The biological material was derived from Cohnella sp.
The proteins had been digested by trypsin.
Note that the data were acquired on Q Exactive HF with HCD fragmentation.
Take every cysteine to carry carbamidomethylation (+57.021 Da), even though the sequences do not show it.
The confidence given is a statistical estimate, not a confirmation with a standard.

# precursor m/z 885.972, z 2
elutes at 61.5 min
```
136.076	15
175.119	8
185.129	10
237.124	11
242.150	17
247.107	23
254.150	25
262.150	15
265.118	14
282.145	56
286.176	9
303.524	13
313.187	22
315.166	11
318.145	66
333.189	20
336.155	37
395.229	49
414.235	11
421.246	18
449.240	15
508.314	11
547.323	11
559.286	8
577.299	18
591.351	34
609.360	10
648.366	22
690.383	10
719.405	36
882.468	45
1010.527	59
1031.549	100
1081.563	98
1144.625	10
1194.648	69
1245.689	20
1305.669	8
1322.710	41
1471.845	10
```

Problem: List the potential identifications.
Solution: YTALQLAQYATTLASR (confidence 99%)

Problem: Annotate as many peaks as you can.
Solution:
175.119 y1
262.150 y2
333.189 y3
547.323 y5
648.366 y6
719.405 y7
882.468 y8
1010.527 y9
1081.563 y10
1194.648 y11
1322.710 y12
265.118 b2
336.155 b3
449.240 b4
577.299 b5
690.383 b6
1305.669 y12-NH3
247.107 b2-H2O
318.145 b3-H2O
559.286 b5-H2O
237.124 a2
421.246 a4
185.129 internal-AL
242.150 internal-LQ
286.176 internal-TAL
313.187 internal-ALQ
414.235 internal-TALQ
136.076 imm Y

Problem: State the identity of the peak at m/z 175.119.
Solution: That peak, m/z 175.119, is y1: the last residue (R), charge 1+.

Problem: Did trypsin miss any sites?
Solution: There are none.

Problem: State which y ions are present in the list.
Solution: y1, y2, y3, y5, y6, y7, y8, y9, y10, y11 and y12.

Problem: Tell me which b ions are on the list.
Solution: b2, b3, b4, b5 and b6.